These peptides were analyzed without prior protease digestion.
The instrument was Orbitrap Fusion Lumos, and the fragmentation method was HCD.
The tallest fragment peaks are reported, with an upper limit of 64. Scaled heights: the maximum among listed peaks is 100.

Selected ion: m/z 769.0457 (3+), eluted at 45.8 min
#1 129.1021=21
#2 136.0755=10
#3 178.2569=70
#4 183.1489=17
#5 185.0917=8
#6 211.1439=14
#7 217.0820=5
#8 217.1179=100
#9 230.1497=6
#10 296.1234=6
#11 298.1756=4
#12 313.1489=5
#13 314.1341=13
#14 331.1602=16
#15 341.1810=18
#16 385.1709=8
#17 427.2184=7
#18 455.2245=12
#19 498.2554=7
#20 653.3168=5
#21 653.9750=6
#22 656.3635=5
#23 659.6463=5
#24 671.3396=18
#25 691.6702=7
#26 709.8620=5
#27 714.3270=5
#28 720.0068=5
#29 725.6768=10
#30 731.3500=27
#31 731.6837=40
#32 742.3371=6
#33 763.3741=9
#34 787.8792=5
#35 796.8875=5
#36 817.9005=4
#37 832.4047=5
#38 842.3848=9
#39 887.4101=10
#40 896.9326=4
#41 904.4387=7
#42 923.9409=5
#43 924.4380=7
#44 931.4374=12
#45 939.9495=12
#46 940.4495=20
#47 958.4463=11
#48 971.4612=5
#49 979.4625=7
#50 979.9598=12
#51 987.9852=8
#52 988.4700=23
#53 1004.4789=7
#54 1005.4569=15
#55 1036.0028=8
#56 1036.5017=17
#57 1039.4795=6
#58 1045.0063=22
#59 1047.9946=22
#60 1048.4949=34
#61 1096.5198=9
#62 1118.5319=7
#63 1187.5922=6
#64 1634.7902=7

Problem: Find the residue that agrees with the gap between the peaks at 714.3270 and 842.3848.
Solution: Gap of 128.0578 observed, consistent with residue mass 128.0586 for glutamine (Q).

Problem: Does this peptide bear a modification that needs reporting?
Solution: No modification to report.

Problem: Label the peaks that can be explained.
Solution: y2 217.12 | y3 331.16 | y6 671.34 | y8 887.41 | y9 958.45 | y11 1187.59 | y16++ 904.44 | y17++ 939.95 | y18++ 1004.48 | y19++ 1047.99 | y20++ 1096.52 | y20+++ 731.35 | b2 211.14 | b3 298.18 | b4 427.22 | b5 498.26 | b7 714.33 | b8 842.38 | b9 1005.46 | b10 1118.53 | b13++ 709.86 | b15 1634.79 | b15++ 817.90 | b17++ 923.94 | b18++ 987.99 | b19++ 1045.01 | y3-H2O 313.15 | y3-NH3 314.13 | y17-NH3++ 931.44 | y19-NH3++ 1039.48 | b19-H2O++ 1036.00 | b19-NH3++ 1036.50 | a2 183.15 | p-NH3+++ 763.37 | internal PS 185.09 | internal SE 217.08 | internal TK 230.15 | internal PDK 341.18 | internal PSEA 385.17 | internal PDKN 455.22 | imm. Y 136.08 | y20+++ isotope 731.68 | b17++ isotope 924.44 | y17++ isotope 940.45 | y19++ isotope 1048.49

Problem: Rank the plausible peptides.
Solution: LPSEASEQYLTKASEPDKNPT [0.99]